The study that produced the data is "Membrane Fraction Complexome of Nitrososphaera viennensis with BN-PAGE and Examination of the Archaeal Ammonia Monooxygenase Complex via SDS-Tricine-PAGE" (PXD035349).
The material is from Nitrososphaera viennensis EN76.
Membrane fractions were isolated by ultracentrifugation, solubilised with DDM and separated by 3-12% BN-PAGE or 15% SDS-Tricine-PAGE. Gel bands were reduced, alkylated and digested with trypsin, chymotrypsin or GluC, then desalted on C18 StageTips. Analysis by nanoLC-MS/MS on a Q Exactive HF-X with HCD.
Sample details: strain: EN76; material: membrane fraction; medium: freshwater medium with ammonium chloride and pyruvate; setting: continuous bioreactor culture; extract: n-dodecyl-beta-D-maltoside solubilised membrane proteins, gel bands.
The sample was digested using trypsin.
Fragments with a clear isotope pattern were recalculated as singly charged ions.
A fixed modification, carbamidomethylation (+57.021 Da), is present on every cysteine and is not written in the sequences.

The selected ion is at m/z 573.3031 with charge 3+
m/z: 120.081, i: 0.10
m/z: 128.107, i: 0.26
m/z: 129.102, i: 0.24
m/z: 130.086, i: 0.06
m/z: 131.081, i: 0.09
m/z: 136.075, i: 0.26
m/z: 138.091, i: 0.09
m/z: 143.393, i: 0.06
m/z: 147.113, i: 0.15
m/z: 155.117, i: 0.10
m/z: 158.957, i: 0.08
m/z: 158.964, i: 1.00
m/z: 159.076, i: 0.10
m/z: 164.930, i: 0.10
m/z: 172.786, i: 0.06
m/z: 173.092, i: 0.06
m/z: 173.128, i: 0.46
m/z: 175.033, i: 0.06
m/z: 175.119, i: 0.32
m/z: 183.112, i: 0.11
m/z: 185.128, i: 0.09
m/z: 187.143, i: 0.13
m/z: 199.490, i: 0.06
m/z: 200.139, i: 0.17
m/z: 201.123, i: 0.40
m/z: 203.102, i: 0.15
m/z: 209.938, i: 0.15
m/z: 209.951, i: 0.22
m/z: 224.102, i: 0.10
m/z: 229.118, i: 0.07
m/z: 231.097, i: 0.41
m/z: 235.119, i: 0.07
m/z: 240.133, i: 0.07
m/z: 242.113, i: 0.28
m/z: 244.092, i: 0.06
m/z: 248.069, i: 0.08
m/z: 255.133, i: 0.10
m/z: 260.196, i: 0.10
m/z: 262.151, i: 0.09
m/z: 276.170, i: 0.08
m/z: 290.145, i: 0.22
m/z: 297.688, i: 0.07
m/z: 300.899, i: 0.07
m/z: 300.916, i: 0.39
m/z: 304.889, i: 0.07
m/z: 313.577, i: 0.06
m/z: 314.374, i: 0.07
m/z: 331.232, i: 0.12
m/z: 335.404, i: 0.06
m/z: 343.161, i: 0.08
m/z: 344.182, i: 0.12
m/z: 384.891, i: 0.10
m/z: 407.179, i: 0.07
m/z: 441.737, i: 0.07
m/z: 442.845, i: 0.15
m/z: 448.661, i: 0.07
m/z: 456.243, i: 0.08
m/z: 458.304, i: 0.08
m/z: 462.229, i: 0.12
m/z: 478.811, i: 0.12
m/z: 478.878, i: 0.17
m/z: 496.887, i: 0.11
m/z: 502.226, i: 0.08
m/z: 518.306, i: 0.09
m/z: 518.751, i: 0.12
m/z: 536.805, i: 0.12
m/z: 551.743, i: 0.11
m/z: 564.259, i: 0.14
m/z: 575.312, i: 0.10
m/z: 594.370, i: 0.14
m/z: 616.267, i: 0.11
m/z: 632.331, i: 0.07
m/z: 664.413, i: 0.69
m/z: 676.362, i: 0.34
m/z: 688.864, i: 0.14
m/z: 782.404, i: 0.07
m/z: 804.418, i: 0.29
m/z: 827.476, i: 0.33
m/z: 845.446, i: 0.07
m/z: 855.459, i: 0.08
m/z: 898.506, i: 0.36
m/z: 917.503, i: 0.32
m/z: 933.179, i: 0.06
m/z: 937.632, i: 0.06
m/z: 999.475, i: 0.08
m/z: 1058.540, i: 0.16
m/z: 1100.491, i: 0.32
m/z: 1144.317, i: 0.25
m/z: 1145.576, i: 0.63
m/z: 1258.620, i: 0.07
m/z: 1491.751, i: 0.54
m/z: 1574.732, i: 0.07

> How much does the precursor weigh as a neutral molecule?
Multiplying (m/z − 1.00728) by 3 gives a neutral mass of 1716.887 Da.

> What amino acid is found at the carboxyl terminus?
Residue: lysine (K).

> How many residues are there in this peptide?
Its length is 16 residues.

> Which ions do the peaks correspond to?
147.113 is y_1 +K, 260.196 is y_2 +I, 331.232 is y_3 +A, 664.413 is y_6 +PHV, 827.476 is y_7 +Y, 898.506 is y_8 +A, 1058.540 is y_9 +C, 1145.576 is y_10 +S, 201.123 is b_2 +VT, 129.102 is y_1-H2O, 130.086 is y_1-NH3, 183.112 is b_2-H2O, 240.133 is b_3-H2O, 173.128 is a_2, 518.306 is int. PHVAI, 136.075 is imm. Y

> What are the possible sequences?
{"VTGTTLSCAYPHVAIK": "99%"}

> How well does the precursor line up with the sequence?
The m/z calculates to 573.3029, so the error is +0.3 ppm.

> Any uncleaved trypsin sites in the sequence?
No missed cleavages.